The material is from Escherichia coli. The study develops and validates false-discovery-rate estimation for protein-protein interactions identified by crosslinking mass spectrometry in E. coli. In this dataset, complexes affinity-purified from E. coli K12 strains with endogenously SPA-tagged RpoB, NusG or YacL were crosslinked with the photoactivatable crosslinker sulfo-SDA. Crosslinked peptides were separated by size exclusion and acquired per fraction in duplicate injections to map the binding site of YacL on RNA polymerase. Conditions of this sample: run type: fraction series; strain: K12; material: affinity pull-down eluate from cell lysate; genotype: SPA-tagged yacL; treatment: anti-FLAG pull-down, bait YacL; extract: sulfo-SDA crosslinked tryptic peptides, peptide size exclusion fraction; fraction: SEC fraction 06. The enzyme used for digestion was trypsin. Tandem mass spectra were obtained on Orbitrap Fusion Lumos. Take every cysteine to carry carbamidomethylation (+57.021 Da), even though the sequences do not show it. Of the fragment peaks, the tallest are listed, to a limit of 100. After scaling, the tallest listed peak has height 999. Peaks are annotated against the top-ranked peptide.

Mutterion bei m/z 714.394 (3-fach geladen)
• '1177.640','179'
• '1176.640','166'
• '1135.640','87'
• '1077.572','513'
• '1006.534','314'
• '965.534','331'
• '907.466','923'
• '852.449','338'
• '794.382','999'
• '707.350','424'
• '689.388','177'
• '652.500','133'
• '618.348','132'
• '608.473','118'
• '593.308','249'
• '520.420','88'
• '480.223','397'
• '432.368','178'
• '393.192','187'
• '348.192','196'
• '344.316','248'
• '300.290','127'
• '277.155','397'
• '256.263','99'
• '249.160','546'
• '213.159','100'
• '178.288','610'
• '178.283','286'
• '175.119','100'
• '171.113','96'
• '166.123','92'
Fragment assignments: [(175.119, "y1 +R"), (393.192, "y3 +SM"), (480.223, "y4 +S"), (593.308, "y5 +L"), (707.350, "y6 +N"), (794.382, "y7 +S"), (907.466, "y8 +L"), (1006.534, "y9 +V"), (1077.572, "y10 +A"), (1176.640, "y11 +V"), (277.155, "b2 +YL"), (348.192, "b3 +A"), (852.449, "b7"), (965.534, "b8 +L"), (1135.640, "b10 +VA"), (249.160, "a2"), (171.113, "internal AV"), (213.159, "internal LV"), (1177.640, "y11 M+1")]
Suggested sequence: YLAVEYLLVAVLSNLSSMR
Estimated probability: 99%
Mods: none; Formula: C98H161N23O28S; Calculated mass: 2140.1602 Da; Bonds covered: 13 of 18; Organism: Escherichia coli; Observed mass: 2140.160 Da; Residues the ladder does not order: Y1-L2, V4-L7, S17-M18